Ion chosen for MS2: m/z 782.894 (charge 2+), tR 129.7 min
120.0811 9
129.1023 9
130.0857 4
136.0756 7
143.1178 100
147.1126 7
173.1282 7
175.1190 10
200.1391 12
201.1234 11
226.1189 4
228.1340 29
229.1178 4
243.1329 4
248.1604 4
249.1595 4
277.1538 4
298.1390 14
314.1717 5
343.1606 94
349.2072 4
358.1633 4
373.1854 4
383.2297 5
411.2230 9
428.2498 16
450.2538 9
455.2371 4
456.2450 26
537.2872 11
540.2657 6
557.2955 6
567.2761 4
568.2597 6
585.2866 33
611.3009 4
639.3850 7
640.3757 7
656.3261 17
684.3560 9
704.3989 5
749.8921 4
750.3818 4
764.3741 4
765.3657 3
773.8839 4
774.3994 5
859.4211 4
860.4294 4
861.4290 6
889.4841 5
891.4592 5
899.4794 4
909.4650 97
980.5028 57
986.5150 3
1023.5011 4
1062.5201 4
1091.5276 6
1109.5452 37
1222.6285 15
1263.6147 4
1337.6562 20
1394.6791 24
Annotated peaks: 147.1126: y1, 248.1604: y2, 349.2072: y3, 450.2538: y4, 537.2872: y5, 684.3560: y6, 909.4650: y8, 455.2371: y8(2+), 980.5028: y9, 1109.5452: y10, 1222.6285: y11, 1337.6562: y12, 1394.6791: y13, 228.1340: b2, 343.1606: b3, 456.2450: b4, 585.2866: b5, 656.3261: b6, 129.1023: y1-18, 130.0857: y1-17, 891.4592: y8-18, 1091.5276: y10-18, 567.2761: b5-18, 143.1178: a1, 200.1391: a2, 428.2498: a4, 557.2955: a5, 773.8839: parent-18(2+), 201.1234: internal-DL-28, 226.1189: internal-PQ, 229.1178: internal-DL, 243.1329: internal-LE, 298.1390: internal-EAP, 314.1717: internal-LEA, 358.1633: internal-DLE, 373.1854: internal-PQF, 411.2230: internal-LEAP, 120.0811: F immonium
Proposed peptide: [+57.0215]-LGDLEAPQFSTTTK
Confidence: highly likely
Modified residues: carbamidomethylation on the N-terminus | Formula: C68H109N17O25 | Calculated monoisotopic mass: 1563.7781 Da | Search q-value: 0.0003 | Residues the ladder does not order: P7-Q8

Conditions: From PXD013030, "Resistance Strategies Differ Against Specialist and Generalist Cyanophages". The sample: organism: Synechococcus; treatment: cyanophage infection. Protease for the digest: trypsin. Tandem mass spectra were obtained on Q Exactive by means of HCD fragmentation.